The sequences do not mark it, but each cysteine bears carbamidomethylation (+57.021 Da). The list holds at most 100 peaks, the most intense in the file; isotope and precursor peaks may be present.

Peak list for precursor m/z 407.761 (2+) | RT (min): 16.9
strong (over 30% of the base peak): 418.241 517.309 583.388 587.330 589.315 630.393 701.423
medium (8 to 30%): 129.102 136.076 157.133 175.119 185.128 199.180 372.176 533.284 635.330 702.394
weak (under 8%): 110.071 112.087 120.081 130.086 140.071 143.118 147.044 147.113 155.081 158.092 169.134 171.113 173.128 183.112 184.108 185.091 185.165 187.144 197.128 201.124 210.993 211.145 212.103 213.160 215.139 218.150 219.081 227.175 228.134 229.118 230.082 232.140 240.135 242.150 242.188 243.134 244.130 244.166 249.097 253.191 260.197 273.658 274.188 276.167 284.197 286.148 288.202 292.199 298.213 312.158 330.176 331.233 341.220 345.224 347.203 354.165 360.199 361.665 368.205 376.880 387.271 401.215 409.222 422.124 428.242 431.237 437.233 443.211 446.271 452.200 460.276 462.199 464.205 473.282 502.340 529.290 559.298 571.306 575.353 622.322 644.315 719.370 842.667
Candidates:
1. LALVAATR (0.99)
Molecular formula: C36H67N11O10; Theoretical neutral mass: 813.5072 Da
Peak identities: 112.087: imm(R-NH3), 143.118: int(VA-CO), 157.133: a2, 158.092: y1-NH3, 171.113: int(VA), 175.119: y1, 185.128: b2, 185.165: int(LV-CO), 213.160: int(LV), 242.150: int(VAA), 244.130: int(AAT), 276.167: y2, 284.197: int(ALV), 298.213: b3, 330.176: y3-NH3, 347.203: y3, 401.215: y4-NH3, 418.241: y4, 517.309: y5, 630.393: y6, 701.423: y7

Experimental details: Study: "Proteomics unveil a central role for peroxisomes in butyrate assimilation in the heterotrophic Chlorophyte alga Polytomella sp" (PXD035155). Biological source: Polytomella sp. SAG 198.80. Conditions of this sample: strain: SAG 198.80; material: cells; medium: HBP medium with butyrate (1 gC/L); time: exponential growth phase. The proteins had been digested by trypsin. Instrument = Q Exactive HF.